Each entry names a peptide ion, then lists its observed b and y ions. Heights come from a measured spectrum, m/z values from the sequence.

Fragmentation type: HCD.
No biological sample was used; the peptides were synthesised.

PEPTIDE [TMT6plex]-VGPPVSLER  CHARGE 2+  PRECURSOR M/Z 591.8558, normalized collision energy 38
175.119(100%) "y1"
304.162(6%) "y2"
329.239(74%) "b1"
350.703(1%) "y6 2+"
386.260(63%) "b2"
399.229(4%) "y7 2+"
417.246(3%) "y3"
483.313(14%) "b3"
504.278(8%) "y4"
603.346(3%) "y5"
679.434(29%) "b5"
700.399(12%) "y6"
766.466(37%) "b6"
797.452(34%) "y7"
854.473(91%) "y8"
879.550(14%) "b7"
1008.593(24%) "b8"

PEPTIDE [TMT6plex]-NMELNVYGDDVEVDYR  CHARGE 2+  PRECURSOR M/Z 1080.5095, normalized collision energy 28
175.119(7%) "y1"
338.182(100%) "y2"
344.213(9%) "b1"
453.209(4%) "y3"
475.254(7%) "b2"
552.278(9%) "y4"
604.296(17%) "b3"
681.320(4%) "y5"
717.380(13%) "b4"
780.389(23%) "y6"
831.423(15%) "b5"
895.416(19%) "y7"
930.492(19%) "b6"
1067.464(8%) "y9"
1093.555(11%) "b7"
1230.527(9%) "y10"
1265.603(9%) "b9"
1380.630(9%) "b10"
1443.639(3%) "y12"
1556.723(5%) "y13"
1822.837(6%) "b14"

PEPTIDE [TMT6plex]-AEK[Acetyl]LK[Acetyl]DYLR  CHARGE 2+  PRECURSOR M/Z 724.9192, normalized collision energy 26
175.119(36%) "y1"
288.203(3%) "y2"
301.207(18%) "b1"
430.250(20%) "b2"
442.276(9%) "b5 2+"
451.266(100%) "y3"
499.790(16%) "b6 2+"
566.293(5%) "y4"
581.321(3%) "b7 2+"
600.355(16%) "b3"
713.440(20%) "b4"
736.399(6%) "y5"
849.483(5%) "y6"
883.545(10%) "b5"
998.572(56%) "b6"
1019.588(8%) "y7"
1148.631(8%) "y8"
1161.635(9%) "b7"
1274.719(8%) "b8"

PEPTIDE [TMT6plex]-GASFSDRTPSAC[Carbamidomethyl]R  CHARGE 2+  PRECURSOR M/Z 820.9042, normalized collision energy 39
175.119(50%) "y1"
287.192(21%) "b1"
335.150(7%) "y2"
358.229(17%) "b2"
406.187(7%) "y3"
424.214(28%) "y7 2+"
445.261(21%) "b3"
475.748(7%) "b7 2+"
590.271(32%) "y5"
592.329(15%) "b4"
618.315(10%) "b10 2+"
653.833(9%) "b11 2+"
679.361(7%) "b5"
691.319(37%) "y6"
733.848(34%) "b12 2+"
794.388(100%) "b6"
847.420(25%) "y7"
950.489(9%) "b7"
962.447(5%) "y8"
1466.690(8%) "b12"

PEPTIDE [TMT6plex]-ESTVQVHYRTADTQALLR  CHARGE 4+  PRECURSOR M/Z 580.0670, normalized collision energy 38
175.119(55%) "y1"
288.203(16%) "y2"
359.213(13%) "b1"
401.287(23%) "y3"
446.245(21%) "b2"
472.324(50%) "y4"
477.591(6%) "b10 3+"
482.260(32%) "y12 3+"
539.612(22%) "b12 3+"
547.292(100%) "b3"
572.825(10%) "y10 2+"
587.309(4%) "b8 2+"
600.383(14%) "y5"
615.981(9%) "b14 3+"
646.361(78%) "b4"
654.357(53%) "y11 2+"
701.430(40%) "y6"
722.886(98%) "y12 2+"
772.421(51%) "y13 2+"
774.419(50%) "b5"
808.915(20%) "b12 2+"
816.457(6%) "y7"
836.450(41%) "y14 2+"
859.439(8%) "b13 2+"
873.488(18%) "b6"
988.542(5%) "y9"

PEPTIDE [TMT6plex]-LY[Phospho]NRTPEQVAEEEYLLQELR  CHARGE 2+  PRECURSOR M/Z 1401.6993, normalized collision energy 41
175.119(100%) "y1"
288.203(95%) "y2"
343.254(53%) "b1"
417.246(15%) "y3"
545.304(16%) "y4"
586.284(17%) "b2"
658.388(20%) "y5"
700.327(16%) "b3"
741.371(9%) "b10 2+"
771.472(14%) "y6"
856.428(17%) "b4"
870.414(13%) "b12 2+"
934.536(34%) "y7"
934.935(20%) "b13 2+"
1016.467(15%) "b14 2+"
1063.578(17%) "y8"
1192.621(14%) "y9"
1321.663(11%) "y10"
1392.701(12%) "y11"
1491.769(8%) "y12"
1619.828(9%) "y13"
1845.923(16%) "y15"

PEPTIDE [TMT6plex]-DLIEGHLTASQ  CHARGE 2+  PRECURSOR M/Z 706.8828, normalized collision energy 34
147.076(27%) "y1"
234.108(18%) "y2"
305.146(1%) "y3"
345.197(34%) "b1"
406.193(4%) "y4"
447.748(100%) "b6 2+"
458.281(14%) "b2"
504.290(26%) "b7 2+"
554.814(31%) "b8 2+"
571.365(17%) "b3"
590.332(14%) "b9 2+"
633.848(9%) "b10 2+"
700.408(28%) "b4"
757.429(72%) "b5"
894.488(19%) "b6"
1007.572(4%) "b7"
1068.568(4%) "y10"

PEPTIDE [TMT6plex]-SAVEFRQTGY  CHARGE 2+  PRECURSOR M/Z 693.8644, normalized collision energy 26
182.081(6%) "y1"
239.103(10%) "y2"
317.202(19%) "b1"
340.150(8%) "y3"
388.239(16%) "b2"
460.264(38%) "b6 2+"
468.209(5%) "y4"
487.308(21%) "b3"
524.293(14%) "b7 2+"
574.817(17%) "b8 2+"
603.327(21%) "b9 2+"
616.350(100%) "b4"
624.310(5%) "y5"
763.419(16%) "b5"
771.378(84%) "y6"
900.421(13%) "y7"
919.520(6%) "b6"
999.489(14%) "y8"
1070.526(18%) "y9"

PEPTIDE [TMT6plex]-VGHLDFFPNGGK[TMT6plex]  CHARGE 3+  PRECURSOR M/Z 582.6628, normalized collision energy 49
262.163(49%) "b3 2+"
318.705(7%) "b4 2+"
329.239(18%) "b1"
376.219(100%) "b5 2+"
376.276(15%) "y1"
386.260(64%) "b2"
433.297(11%) "y2"
449.753(2%) "b6 2+"
490.319(35%) "y3"
523.319(85%) "b3"
604.362(30%) "y4"
636.403(6%) "b4"
701.414(22%) "y5"
751.430(28%) "b5"
898.498(2%) "b6"